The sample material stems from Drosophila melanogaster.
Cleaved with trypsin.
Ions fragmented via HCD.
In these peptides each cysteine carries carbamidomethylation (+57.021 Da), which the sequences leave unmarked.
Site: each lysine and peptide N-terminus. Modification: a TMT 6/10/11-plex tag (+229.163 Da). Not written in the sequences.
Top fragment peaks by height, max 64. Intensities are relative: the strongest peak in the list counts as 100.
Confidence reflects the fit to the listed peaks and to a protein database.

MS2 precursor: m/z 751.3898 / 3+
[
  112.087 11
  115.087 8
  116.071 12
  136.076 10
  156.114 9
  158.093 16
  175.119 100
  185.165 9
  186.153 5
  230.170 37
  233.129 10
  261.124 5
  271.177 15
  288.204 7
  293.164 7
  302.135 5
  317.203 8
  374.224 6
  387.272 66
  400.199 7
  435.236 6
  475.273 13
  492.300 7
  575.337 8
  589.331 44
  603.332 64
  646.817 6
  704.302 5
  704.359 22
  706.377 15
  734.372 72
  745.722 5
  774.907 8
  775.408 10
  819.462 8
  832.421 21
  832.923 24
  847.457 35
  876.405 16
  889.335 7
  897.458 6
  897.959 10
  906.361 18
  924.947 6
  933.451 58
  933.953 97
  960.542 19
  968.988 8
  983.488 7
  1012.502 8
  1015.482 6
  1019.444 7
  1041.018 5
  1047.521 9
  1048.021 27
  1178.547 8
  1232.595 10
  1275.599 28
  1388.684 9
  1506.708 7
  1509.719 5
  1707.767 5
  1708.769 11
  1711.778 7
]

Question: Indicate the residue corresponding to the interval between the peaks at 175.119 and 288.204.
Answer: The spacing of 113.085 matches leucine or isoleucine (L/I), whose residue mass is 113.084.

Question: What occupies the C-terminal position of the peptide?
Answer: R, arginine.

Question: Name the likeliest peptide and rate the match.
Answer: SGTQMILPYRGDDSDVIR
Certainty: 0.99

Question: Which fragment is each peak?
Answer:
imm(R-17)	112.087
imm(Y)	136.076
y1-17	158.093
y1	175.119
tag ion	230.170
PY-28 internal	233.129
PY internal	261.124
y2-17	271.177
y2	288.204
SDV internal	302.135
b1	317.203
b2	374.224
y3	387.272
b3	475.273
a4	575.337
y5	589.331
b4	603.332
y11(2+)	646.817
PYRGDD internal	704.302
y6	704.359
a5	706.377
b5	734.372
precursor-17(3+)	745.722
b12(2+)	774.907
b12(2+) 13C	775.408
a6	819.462
b13(2+)	832.421
b13(2+) 13C	832.923
b6	847.457
y8	876.405
b15(2+)	933.451
b15(2+) 13C	933.953
b7	960.542
y9-17	1015.482
y10-17	1178.547
y11-17	1275.599
y12-17	1388.684

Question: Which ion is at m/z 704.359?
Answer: The peak at m/z 704.359 is the ion y6, which here means the last 6 residues (DSDVIR), charge 1+.

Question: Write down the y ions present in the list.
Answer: y1, y2, y3, y5, y6, y8 and y11.

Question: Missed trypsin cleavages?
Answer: The sequence shows 1: after R10.